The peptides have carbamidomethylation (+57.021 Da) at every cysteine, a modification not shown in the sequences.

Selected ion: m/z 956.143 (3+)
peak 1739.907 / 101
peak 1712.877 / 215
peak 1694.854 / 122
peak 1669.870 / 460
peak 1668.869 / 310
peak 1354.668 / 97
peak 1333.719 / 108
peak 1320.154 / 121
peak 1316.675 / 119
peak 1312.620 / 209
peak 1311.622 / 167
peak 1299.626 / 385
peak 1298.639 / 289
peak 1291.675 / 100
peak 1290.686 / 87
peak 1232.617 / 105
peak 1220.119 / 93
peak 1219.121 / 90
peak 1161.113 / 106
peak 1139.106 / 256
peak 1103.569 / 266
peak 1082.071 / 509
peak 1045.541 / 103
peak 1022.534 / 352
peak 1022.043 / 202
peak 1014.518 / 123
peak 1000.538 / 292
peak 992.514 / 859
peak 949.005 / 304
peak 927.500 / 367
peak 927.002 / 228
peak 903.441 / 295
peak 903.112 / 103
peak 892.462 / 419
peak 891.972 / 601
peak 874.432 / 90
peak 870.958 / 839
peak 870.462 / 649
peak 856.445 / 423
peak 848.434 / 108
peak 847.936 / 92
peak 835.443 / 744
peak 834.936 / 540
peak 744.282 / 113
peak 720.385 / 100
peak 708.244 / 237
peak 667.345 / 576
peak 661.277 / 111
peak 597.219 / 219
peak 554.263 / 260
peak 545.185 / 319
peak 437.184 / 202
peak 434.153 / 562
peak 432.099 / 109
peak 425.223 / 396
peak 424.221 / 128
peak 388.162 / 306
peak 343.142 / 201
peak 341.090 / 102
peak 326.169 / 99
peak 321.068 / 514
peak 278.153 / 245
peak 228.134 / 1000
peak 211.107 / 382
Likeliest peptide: (+43.01)-VQCCLYFIAPSGHGLKPLDIEFMK (65%); alternatively VQCCLYFIAPSGHGLK(+43.01)PLDIEFMK (25%)
Taxon: Homo sapiens
Fragment matches (first sequence): 992.514 y8; 870.958 y16++ isotope; 835.443 y15++ isotope; 870.462 y16++; 667.345 y5; 434.153 internal CCL; 834.936 y15++; 1082.071 y19++; 1669.870 y15 isotope; 425.223 y3; 927.500 y17++ isotope; 1668.869 y15; 1000.538 y18++; 1298.639 y22++; 1103.569 y9-NH3; 554.263 y4; 278.153 y2; 927.002 y17++; 597.219 internal CCLY; 437.184 internal CLY; 424.221 internal LYF; 1739.907 y16; 326.169 internal PLD

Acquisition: The analysed material came from Homo sapiens. Sample conditions: strain: LoVo. Protease: trypsin. Dissociation method: HCD.